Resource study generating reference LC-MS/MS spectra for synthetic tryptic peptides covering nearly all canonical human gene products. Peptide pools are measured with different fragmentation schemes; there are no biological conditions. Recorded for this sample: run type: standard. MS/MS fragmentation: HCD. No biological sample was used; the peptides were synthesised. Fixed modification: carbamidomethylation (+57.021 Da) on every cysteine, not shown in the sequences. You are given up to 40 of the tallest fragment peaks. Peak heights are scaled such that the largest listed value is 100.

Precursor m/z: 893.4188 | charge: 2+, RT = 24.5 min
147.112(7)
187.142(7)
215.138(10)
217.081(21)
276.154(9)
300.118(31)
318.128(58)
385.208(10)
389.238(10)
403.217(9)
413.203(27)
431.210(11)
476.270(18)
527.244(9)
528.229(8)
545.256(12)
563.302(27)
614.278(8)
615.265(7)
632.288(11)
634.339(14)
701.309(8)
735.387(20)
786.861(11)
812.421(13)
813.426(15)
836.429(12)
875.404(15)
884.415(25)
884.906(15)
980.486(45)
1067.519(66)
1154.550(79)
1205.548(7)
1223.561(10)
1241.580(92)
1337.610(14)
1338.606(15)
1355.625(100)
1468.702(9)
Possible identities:
1) TDTLNSSSSGTTASSLEK (near certain)
Matched intensity: 91%
Neutral mass: 1784.823 Da
Order taken from the database: T1-D2, S9-G10
Ion assignments: 147.112 y1+, 187.142 internal-TL-CO, 215.138 internal-TL, 217.081 b2+, 276.154 y2+, 300.118 b3-H2O+, 318.128 b3+, 389.238 y3+, 403.217 a4+, 413.203 b4-H2O+, 431.210 b4+, 476.270 y4+, 527.244 b5-H2O+, 528.229 b5-NH3+, 545.256 b5+, 563.302 y5+, 614.278 b6-H2O+, 615.265 b6-NH3+, 632.288 b6+, 634.339 y6+, 701.309 b7-H2O+, 735.387 y7+, 836.429 y8+, 884.415 precursor-H2O++, 884.906 precursor-NH3++, 980.486 y10+, 1067.519 y11+, 1154.550 y12+, 1241.580 y13+, 1337.610 y14-H2O+, 1338.606 y14-NH3+, 1355.625 y14+, 1468.702 y15+